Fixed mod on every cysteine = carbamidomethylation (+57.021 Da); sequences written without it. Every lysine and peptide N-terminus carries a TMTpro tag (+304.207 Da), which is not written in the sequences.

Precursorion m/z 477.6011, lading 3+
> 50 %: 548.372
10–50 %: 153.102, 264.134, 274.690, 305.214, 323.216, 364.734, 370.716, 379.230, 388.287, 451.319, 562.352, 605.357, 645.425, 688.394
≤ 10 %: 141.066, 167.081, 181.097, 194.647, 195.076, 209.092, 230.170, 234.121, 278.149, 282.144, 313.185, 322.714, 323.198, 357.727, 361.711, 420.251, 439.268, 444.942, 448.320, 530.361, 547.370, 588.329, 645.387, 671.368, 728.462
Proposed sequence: APATS[Phospho]APK 0.90
Modifications: phosphorylation on S5
Elemental formula: C48[13C]14H106N11[15N]4O20P
Share of listed intensity explained: 36%
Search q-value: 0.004
From protein: Nascent polypeptide-associated complex subunit alpha, muscle-specific form (NACA, E9PAV3)
Observed mass: 1429.781 Da
Order not shown by the fragments: A1-T4, S5-A6
Fragment ions: 274.690 is y2^2+ | 305.214 is cleaved tag | 444.942 is p-H3PO4^3+ | 451.319 is y1 | 530.361 is y2-H2O | 548.372 is y2 | 645.387 is b4

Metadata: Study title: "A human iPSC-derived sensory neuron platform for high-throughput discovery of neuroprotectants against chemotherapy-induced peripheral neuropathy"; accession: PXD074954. Sample origin: Homo sapiens. SDS lysis, reduction/alkylation, methanol/chloroform precipitation, Lys-C/trypsin digestion, Fe-NTA phosphopeptide enrichment, TMTpro 18plex labelling, high-pH reversed-phase fractionation into 24 fractions, LC-MS/MS on Orbitrap Ascend. Sample conditions: run type: fraction series; extract: Fe-NTA phosphopeptide enrichment; fraction: 4. Enzyme used for proteolysis: trypsin. Run on Orbitrap Ascend, fragmented with HCD.